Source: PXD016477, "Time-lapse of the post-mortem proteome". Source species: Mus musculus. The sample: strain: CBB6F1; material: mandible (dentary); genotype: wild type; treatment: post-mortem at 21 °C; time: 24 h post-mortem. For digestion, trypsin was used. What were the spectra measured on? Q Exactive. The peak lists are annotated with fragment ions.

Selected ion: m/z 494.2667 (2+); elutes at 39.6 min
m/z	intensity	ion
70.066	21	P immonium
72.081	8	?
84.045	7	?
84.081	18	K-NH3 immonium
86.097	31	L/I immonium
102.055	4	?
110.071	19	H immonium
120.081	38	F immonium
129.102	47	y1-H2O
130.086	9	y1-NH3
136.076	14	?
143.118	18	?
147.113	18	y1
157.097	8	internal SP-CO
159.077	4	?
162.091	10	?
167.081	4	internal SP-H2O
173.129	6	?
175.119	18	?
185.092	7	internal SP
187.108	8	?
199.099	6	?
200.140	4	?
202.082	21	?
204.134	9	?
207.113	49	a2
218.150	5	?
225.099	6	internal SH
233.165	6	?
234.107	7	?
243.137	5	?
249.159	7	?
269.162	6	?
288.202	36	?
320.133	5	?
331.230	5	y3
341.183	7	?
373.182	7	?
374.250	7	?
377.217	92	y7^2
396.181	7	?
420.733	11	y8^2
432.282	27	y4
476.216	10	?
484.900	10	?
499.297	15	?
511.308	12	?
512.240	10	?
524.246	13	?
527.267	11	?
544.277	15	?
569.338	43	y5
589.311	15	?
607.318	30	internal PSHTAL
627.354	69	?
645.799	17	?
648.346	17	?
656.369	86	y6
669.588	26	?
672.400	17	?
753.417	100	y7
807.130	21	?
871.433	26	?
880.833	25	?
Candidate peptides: {"FSPSHTALK": "firm"}
Elemental formula: C45H70N12O13
Calculated mass: 986.5185 Da
Precursor error: +0.3 ppm
Share of listed intensity explained: 54%
Bond coverage: 7 of 8
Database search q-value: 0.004
Specificity: one end was not made by the enzyme
Order taken from the database: A7-L8